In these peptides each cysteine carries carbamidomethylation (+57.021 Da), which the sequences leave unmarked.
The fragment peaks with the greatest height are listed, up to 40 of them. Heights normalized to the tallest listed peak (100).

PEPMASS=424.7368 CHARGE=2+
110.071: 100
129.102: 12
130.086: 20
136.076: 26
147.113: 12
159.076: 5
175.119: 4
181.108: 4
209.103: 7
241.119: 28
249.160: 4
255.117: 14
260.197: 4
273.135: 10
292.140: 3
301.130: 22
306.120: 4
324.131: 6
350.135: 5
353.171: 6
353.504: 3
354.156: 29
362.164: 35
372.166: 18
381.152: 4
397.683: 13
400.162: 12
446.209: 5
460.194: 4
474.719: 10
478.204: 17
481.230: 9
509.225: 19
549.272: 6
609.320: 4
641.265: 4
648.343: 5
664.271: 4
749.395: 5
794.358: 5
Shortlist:
1. VTVLCTR	good, 90%
Modified residues: only the fixed ones; Elemental formula: C35H65N11O11S; Theoretical neutral mass: 847.4586 Da; Bonds covered: 4 of 6; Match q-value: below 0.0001; Stretches of unproven order: L4-T6
Marked peaks:
175.119: y1
549.272: y4
648.343: y5
749.395: y6
Likely interfering peptide: HYAHVDAPGHADYIK, 4+, precursor 424.21. Ions: y1 147.113, y2 260.197, b2 301.130, b3 372.166, b4 509.225, y5 609.320, b7 794.358

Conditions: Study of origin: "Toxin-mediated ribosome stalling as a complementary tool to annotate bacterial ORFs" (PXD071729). organism=Mycobacterium tuberculosis H37Rv. Protein digestion was performed with trypsin. Note that the instrument was Orbitrap Eclipse.